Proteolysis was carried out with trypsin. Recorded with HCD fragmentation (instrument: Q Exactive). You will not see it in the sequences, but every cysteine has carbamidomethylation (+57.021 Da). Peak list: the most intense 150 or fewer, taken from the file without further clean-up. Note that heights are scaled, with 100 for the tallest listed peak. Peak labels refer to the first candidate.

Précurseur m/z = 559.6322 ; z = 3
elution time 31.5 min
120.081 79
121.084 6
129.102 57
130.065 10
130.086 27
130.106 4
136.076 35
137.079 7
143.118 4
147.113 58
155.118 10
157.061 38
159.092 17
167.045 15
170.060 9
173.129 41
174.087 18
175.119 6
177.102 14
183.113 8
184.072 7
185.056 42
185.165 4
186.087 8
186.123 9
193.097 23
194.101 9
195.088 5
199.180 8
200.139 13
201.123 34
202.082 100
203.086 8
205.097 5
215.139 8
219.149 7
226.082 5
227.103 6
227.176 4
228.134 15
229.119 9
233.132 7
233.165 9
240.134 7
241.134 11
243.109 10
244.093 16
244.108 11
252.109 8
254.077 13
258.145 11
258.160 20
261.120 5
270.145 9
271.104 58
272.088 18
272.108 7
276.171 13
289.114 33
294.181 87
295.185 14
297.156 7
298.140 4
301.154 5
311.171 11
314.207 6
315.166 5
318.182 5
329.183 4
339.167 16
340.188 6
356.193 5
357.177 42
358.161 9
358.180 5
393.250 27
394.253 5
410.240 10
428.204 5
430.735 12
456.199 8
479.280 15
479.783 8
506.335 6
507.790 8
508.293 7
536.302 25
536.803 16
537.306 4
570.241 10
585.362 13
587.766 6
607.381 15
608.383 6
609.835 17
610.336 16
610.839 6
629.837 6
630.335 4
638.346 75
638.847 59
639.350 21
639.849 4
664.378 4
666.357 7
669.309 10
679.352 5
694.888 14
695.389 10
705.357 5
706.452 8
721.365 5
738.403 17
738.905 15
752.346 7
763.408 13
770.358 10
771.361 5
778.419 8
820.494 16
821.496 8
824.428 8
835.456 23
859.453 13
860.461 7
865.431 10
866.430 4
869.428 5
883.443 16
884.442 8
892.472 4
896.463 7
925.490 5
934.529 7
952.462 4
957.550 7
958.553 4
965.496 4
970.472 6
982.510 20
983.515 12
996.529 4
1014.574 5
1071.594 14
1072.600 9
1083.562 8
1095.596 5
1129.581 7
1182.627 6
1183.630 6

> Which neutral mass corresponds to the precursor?
1675.875 Da; that is (m/z − 1.00728) times 3.

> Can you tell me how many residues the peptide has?
Peptide length = 16 residues.

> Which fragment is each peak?
120.08 = Imm-F | 121.08 = Imm-F M+1 | 129.10 = y1-H2O | 130.09 = y1-NH3 | 130.11 = y1-H2O M+1 | 147.11 = y1 | 173.13 = internal SL-CO | 174.09 = a2 | 177.10 = internal GF-CO | 183.11 = internal SL-H2O | 184.07 = b2-H2O | 185.06 = b2-NH3 | 195.09 = internal GH | 201.12 = internal SL | 202.08 = b2 | 203.09 = b2 M+1 | 205.10 = internal GF | 215.14 = internal TI | 240.13 = internal SLG-H2O | 252.11 = internal HN | 258.15 = internal SLG | 261.12 = a3 | 271.10 = b3-H2O | 272.09 = b3-NH3 | 272.11 = b3-H2O M+1 | 276.17 = y2-H2O | 289.11 = b3 | 294.18 = y2 | 295.19 = y2 M+1 | 297.16 = internal NSL-H2O | 314.21 = internal VTI | 315.17 = internal NSL | 318.18 = internal LGF | 393.25 = y3 | 394.25 = y3 M+1 | 479.28 = y8(2+) | 479.78 = y8(2+) M+1 | 506.34 = y4 | 507.79 = y9(2+) | 508.29 = y9(2+) M+1 | 536.30 = y10(2+) | 536.80 = y10(2+) M+1 | 537.31 = y10(2+) M+2 | 607.38 = y5 | 608.38 = y5 M+1 | 609.84 = y11(2+) | 610.34 = y11(2+) M+1 | 610.84 = y11(2+) M+2 | 629.84 = y12-NH3(2+) | 630.34 = y12-NH3(2+) M+1 | 638.35 = y12(2+) | 638.85 = y12(2+) M+1 | 639.35 = y12(2+) M+2 | 639.85 = y12(2+) M+3 | 694.89 = y13(2+) | 695.39 = y13(2+) M+1 | 706.45 = y6 | 738.40 = y14(2+) | 738.91 = y14(2+) M+1 | 820.49 = y7 | 821.50 = y7 M+1 | 957.55 = y8 | 958.55 = y8 M+1 | 1014.57 = y9 | 1071.59 = y10 | 1072.60 = y10 M+1

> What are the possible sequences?
SNSLGFGGHNVTIVFK
Match confidence: 99%

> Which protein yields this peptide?
3-oxoacyl-[acyl-carrier-protein] synthase 2 (Cthe_0932, A3DDY7, Acetivibrio thermocellus), residues 393 to 408.